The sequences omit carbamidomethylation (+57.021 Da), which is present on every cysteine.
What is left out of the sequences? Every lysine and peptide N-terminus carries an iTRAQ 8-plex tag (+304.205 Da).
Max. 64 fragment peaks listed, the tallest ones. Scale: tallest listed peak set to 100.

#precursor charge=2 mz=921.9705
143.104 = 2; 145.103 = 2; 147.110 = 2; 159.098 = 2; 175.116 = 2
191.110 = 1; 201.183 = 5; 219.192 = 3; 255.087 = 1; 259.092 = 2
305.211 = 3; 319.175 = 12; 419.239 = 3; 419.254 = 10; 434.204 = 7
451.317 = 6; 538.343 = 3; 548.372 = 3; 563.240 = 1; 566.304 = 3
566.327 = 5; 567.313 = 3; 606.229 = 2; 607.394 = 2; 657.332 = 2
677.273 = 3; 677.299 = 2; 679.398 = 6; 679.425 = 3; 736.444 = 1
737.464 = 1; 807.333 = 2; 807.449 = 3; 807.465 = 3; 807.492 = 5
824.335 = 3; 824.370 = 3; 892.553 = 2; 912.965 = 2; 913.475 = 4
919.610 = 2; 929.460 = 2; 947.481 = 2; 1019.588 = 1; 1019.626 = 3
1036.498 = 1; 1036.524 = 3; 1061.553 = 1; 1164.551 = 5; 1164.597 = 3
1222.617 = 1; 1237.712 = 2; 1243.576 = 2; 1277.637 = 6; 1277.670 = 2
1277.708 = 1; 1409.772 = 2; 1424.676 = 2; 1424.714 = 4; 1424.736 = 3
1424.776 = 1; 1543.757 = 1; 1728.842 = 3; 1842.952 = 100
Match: NFIQLVFAGDDSGR [99%]
Mods: only the fixed ones; Mass error: -17.0 ppm; Matched intensity: 67%; Cleavages seen: 10 of 13; Residues whose order the peaks leave open: L5-V6, G9-D10, S12-G13
Labelled peaks: 175.116 (y1), 319.175 (y3), 434.204 (y4), 606.229 (y6), 677.273 (y7), 824.370 (y8), 1036.498 (y10), 1164.551 (y11), 1277.637 (y12), 1424.714 (y13), 419.254 (b1), 566.327 (b2), 679.398 (b3), 807.465 (b4), 1019.626 (b6), 1237.712 (b8), 1409.772 (b10), 807.333 (y8-NH3), 1277.708 (b9-NH3), 538.343 (a2), 912.965 (prec-H2O++), 913.475 (prec-NH3++), 1842.952 (prec), 305.211 (cleaved tag)

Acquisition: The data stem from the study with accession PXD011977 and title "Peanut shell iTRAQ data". The sample derives from Arachis hypogaea. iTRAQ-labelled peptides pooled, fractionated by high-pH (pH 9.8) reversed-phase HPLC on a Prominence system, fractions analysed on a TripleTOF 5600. Conditions of this sample: run type: fraction series; material: shell; extract: high-pH reversed-phase peptide fraction; itraq channels: mixed treatment conditions. Proteins were cut into peptides with trypsin. Spectra were acquired on TripleTOF 5600.